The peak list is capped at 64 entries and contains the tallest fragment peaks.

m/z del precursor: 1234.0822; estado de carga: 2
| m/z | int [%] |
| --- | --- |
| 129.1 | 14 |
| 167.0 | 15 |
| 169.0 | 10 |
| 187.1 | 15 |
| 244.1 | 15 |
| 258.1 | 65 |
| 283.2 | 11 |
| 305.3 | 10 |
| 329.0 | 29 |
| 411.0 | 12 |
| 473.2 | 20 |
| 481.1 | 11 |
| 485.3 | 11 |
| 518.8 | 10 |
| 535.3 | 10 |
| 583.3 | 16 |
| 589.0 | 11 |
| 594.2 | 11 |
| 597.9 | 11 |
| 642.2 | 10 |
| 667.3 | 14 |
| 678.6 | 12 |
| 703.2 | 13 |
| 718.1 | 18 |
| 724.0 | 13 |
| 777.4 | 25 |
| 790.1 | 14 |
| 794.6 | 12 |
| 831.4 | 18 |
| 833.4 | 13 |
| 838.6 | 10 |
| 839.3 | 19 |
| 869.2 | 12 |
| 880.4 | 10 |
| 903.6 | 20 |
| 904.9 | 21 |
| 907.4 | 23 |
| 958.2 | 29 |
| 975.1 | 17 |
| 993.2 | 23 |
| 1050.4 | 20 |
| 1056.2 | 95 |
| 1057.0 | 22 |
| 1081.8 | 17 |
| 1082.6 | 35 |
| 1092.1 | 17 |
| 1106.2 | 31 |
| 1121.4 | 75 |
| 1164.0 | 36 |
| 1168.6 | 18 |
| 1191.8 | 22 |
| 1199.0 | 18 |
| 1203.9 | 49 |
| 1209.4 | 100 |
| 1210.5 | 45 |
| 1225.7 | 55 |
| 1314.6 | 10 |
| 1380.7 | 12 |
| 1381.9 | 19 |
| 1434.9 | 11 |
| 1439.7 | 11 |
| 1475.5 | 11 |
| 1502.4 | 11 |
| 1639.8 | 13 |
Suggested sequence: AADVPVEFEEHHLSEVQNMASK
Match confidence: very likely
Lower-ranked matches: none
PTMs: none
Formula: C106H163N29O37S
Precursor error: +0.5 ppm
Backbone bonds with an ion: 7 of 21
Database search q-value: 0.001
Neutral mass: 2466.150 Da
Residues the ladder does not order: A1-D3, P5-E9, E10-H12, S14-E15, V16-M19, A20-K22
Peak identities:
y7 777.4
y9 993.2
y10 1106.2
y18++ 1056.2
b3 258.1
b9 958.2
b19++ 1081.8
b6-H2O 535.3
a4 329.0
precursor-NH3++ 1225.7

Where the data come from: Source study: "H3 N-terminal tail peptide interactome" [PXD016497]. Sample: Xenopus laevis. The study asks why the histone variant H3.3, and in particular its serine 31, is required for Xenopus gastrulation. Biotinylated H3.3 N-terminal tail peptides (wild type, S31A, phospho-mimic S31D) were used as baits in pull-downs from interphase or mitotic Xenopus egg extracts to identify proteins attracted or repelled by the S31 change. The sample: material: egg extract; extract: biotinylated H3.3 N-terminal tail peptide pull-down, streptavidin beads. The digestion used trypsin. Fragmentation was carried out by HCD, with Orbitrap Fusion as the instrument. Expect fragment mass errors of up to 0.5 m/z.